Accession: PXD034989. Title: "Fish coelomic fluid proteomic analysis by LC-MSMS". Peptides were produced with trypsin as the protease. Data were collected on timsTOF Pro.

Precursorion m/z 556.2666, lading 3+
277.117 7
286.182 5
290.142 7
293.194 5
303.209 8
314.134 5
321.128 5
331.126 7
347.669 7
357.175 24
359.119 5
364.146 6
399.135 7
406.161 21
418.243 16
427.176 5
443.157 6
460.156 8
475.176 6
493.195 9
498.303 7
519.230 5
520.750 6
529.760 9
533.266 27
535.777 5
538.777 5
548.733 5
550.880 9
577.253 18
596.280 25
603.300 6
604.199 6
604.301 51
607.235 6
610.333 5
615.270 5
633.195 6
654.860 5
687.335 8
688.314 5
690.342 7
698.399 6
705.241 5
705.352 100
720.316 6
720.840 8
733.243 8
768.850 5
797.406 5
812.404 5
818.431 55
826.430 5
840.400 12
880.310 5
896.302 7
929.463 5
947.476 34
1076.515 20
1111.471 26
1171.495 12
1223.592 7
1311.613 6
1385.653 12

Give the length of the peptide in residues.
14 residues long.

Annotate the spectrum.
277.117 [int. FE] | 286.182 [y2-17] | 303.209 [y2] | 331.126 [int. NES] | 357.175 [b3] | 364.146 [int. ESF] | 406.161 [int. FEE] | 418.243 [y3] | 427.176 [b4-17] | 493.195 [int. ESFE] | 529.760 [y9-18^2] | 533.266 [y4] | 603.300 [y10-18^2] | 604.301 [y5] | 687.335 [y6-18] | 688.314 [y6-17] | 705.352 [y6] | 720.316 [b6] | 768.850 [y13-17^2] | 818.431 [y7] | 929.463 [y8-18] | 947.476 [y8] | 1076.515 [y9] | 1223.592 [y10]

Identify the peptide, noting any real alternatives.
  LNESFEEITADDRK	near certain, 99%

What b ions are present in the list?
b3 and b6.

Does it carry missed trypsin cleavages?
1 left uncut: after R13.

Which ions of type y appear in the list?
y2, y3, y4, y5, y6, y7, y8, y9 and y10.